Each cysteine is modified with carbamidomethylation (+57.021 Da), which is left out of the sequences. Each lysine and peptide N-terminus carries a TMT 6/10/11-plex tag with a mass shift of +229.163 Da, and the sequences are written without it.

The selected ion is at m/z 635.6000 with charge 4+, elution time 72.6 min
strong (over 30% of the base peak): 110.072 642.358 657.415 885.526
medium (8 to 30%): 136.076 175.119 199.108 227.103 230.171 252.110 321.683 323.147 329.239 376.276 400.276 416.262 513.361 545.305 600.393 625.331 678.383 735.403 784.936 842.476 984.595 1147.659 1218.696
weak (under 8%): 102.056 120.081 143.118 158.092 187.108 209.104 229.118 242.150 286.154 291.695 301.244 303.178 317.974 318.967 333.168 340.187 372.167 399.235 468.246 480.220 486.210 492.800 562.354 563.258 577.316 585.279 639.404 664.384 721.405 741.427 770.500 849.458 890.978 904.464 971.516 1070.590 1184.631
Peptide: VALSGLDVYAHNVETVPELQR
Posterior probability: 99%
PTMs: only the fixed ones; Calculated mass: 2538.3645 Da; From protein: Lipoyl synthase, mitochondrial (Lias, Q99M04); Residues: 225-245; Measured neutral mass: 2538.371 Da; Order not shown by the fragments: none
Ion assignments:
102.056  imm. E
110.072  imm. H
136.076  imm. Y
158.092  y1-NH3
175.119  y1
199.108  internal PE-CO
209.104  internal AH
227.103  internal PE
229.118  internal LD
230.171  intact tag
242.150  internal LQ
252.110  internal HN
286.154  y2-NH3
301.244  a1
303.178  y2
321.683  y5^2
323.147  internal AHN
329.239  b1
340.187  internal PEL
372.167  internal YAH
399.235  y3-NH3
400.276  b2
416.262  y3
468.246  internal PELQ
480.220  internal HNVE
486.210  internal YAHN
513.361  b3
545.305  y4
600.393  b4
625.331  y5-NH3
639.404  b5-H2O
642.358  y5
657.415  b5
678.383  b11^2
735.403  b12^2
741.427  y6
770.500  b6
784.936  b13^2
842.476  y7
849.458  b14^2
885.526  b7
890.978  b15-H2O^2
971.516  y8
984.595  b8
1070.590  y9
1147.659  b9
1184.631  y10
1218.696  b10

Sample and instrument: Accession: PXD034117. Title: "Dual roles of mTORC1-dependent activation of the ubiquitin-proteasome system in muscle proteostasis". Organism of origin: Mus musculus. Sample details: material: skeletal muscle. Cleaved with trypsin. Which instrument? Q Exactive HF.